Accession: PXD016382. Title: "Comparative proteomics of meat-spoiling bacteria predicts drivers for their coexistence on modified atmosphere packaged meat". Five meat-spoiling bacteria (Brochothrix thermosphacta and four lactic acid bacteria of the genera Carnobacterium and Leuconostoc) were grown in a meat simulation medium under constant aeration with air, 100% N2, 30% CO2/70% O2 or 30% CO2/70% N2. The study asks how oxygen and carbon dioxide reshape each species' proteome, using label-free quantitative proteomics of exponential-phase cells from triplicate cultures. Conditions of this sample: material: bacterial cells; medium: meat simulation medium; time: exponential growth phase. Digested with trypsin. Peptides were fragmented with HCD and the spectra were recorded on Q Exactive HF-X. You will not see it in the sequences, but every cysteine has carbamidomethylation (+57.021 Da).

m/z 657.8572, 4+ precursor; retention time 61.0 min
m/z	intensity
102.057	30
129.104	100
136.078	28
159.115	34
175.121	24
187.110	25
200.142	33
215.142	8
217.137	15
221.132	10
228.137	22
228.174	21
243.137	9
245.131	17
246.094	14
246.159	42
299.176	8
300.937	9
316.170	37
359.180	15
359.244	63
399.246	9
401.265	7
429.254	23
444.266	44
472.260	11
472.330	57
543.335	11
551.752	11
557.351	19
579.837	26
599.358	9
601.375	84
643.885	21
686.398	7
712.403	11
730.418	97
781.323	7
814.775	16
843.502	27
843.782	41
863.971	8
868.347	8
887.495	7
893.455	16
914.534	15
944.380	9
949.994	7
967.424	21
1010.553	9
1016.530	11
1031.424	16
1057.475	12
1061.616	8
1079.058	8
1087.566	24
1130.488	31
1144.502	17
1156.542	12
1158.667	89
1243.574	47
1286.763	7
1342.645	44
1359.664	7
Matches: {"VSGLDHGADDYIVKPFAIEELLAR": "almost certain"}
Formula: C119H186N30O37 | Theoretical neutral mass: 2627.3595 Da | Mass error: +15.3 ppm | Cleavages seen: 17 of 23 | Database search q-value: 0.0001
Assigned peaks:
102.057	30	imm. E
129.104	100	none
136.078	28	imm. Y
159.115	34	a2
175.121	24	y1
187.110	25	b2
200.142	33	none
215.142	8	int IE-CO
217.137	15	int PF-CO
221.132	10	none
228.137	22	none
228.174	21	int VK
243.137	9	int IE
245.131	17	int PF
246.094	14	none
246.159	42	y2
299.176	8	none
300.937	9	none
316.170	37	int PFA
359.180	15	none
359.244	63	y3
399.246	9	none
401.265	7	none
429.254	23	int PFAI
444.266	44	int KPFA
472.260	11	none
472.330	57	y4
543.335	11	none
551.752	11	none
557.351	19	none
579.837	26	y10^2
599.358	9	none
601.375	84	y5
643.885	21	y11^2
686.398	7	none
712.403	11	y6-H2O
730.418	97	y6
781.323	7	none
814.775	16	y22^3
843.502	27	y7
843.782	41	y23^3
863.971	8	none
868.347	8	none
887.495	7	none
893.455	16	b17^2
914.534	15	y8
944.380	9	none
949.994	7	b18^2
967.424	21	b10
1010.553	9	y18^2
1016.530	11	none
1031.424	16	none
1057.475	12	none
1061.616	8	y9
1079.058	8	none
1087.566	24	none
1130.488	31	b11
1144.502	17	none
1156.542	12	none
1158.667	89	y10
1243.574	47	b12
1286.763	7	y11
1342.645	44	b13
1359.664	7	none